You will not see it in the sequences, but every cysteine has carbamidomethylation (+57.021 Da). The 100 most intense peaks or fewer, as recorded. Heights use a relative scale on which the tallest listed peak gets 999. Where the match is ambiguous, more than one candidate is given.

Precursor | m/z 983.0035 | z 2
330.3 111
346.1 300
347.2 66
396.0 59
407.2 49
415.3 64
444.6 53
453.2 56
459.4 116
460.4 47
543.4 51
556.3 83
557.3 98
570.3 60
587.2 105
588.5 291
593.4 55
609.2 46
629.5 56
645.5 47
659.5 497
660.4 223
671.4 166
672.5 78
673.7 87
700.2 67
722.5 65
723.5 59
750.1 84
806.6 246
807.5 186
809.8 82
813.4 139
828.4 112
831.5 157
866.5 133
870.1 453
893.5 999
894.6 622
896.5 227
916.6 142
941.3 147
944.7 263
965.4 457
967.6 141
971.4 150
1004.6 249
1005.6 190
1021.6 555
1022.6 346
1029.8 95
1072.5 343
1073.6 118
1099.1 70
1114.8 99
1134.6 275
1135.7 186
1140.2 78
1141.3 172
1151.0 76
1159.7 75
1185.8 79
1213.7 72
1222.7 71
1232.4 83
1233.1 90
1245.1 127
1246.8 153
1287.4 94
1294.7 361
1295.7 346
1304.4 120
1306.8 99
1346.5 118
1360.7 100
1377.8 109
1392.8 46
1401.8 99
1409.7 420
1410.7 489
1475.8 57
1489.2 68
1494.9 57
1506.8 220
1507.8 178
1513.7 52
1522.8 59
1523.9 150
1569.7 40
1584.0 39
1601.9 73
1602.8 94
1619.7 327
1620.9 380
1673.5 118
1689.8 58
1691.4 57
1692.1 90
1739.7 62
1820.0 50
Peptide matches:
1. IISELDCLQSFAEIAQK 0.99
Mods: only the fixed ones | Chemical formula: C86H141N21O29S | Theoretical neutral mass: 1963.9925 Da | Share of listed intensity explained: 63% | Cleavages seen: 12 of 16 | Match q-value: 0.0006 | Taxon: Staphylococcus aureus | Observed mass: 1963.992 Da | Residues the ladder does not order: S3-E4, A15-K17
Peak annotations:
893.5	y8
894.6	y8 iso1
1021.6	y9
659.5	y6
870.1	y15++
1409.7	y12
1620.9	b14 iso1
1294.7	y11
1022.6	y9 iso1
1295.7	y11 iso1
1072.5	b9
1619.7	b14
346.1	y3
588.5	y5
1134.6	y10
944.7	b8
1004.6	y9-NH3
806.6	y7
660.4	y6 iso1
1506.8	b13
1005.6	y9-NH3 iso1
1135.7	y10 iso1
1507.8	b13 iso1
671.4	b6
831.5	b7
916.6	a8
813.4	b7-H2O
1073.6	b9 iso1
459.4	y4
1377.8	b12
1360.7	b12-NH3
1306.8	b11
1602.8	b14-NH3
556.3	b5
672.5	b6 iso1
1159.7	b10
1601.9	b14-H2O
415.3	a4
570.3	y5-H2O
1522.8	y13
460.4	y4 iso1
1392.8	y12-NH3

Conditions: In terms of species, the sample is from Staphylococcus aureus subsp. aureus str. Newman. The sample: strain: Newman; material: cells; medium: chemically defined medium without methionine; treatment: methionine addition after methionine deprivation; dose: 10 mM methionine. Digestion: trypsin. MS2 resolution: low (0.5 m/z tolerance).